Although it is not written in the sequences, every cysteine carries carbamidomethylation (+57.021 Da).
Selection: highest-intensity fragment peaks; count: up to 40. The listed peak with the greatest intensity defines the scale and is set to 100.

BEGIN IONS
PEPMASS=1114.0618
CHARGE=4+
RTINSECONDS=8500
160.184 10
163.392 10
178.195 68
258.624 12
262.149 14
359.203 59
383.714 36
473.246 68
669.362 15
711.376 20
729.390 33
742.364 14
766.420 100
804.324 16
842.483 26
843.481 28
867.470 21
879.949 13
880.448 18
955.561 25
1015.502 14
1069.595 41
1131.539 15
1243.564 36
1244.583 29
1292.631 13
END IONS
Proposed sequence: THLYTLILNPDNSFEILVDQSVVNSGNLLNDM[Oxidation]TPPVNPSR (prob. 90%)
Modified residues: oxidation on M32; Molecular formula: C195H310N52O65S; Monoisotopic mass: 4452.2271 Da; Precursor error: -2.0 ppm; Intensity explained: 70%; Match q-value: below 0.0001; Protein: Calnexin (CANX, P27824); Location: 235-274; Observed mass: 4452.218 Da; Order not fixed by the main ion series: T1-L6, P10-E15, I16-L29, N30-M32, P35-V36, S39-R40
Marked peaks:
y(2) 262.149
y(3) 359.203
y(7)^2 383.714
y(4) 473.246
y(6) 669.362
b(6)-18 711.376
b(6) 729.390
y(7) 766.420
b(7) 842.483
y(8) 867.470
b(15)^2 879.949
b(15)^2 M+1 880.448
b(8) 955.561
b(9) 1069.595
y(11) 1243.564

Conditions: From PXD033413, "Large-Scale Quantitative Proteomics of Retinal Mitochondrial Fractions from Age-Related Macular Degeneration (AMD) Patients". The sample material stems from Homo sapiens. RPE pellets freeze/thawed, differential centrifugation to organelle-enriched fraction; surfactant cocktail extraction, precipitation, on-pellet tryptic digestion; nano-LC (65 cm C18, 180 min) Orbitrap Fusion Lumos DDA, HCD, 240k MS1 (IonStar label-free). Sample conditions: material: retinal pigment epithelium, organelle-enriched fraction; clinical group: early AMD (Minnesota Grading System stage 2). The sample was digested using trypsin. The peptides were measured on Orbitrap Fusion Lumos.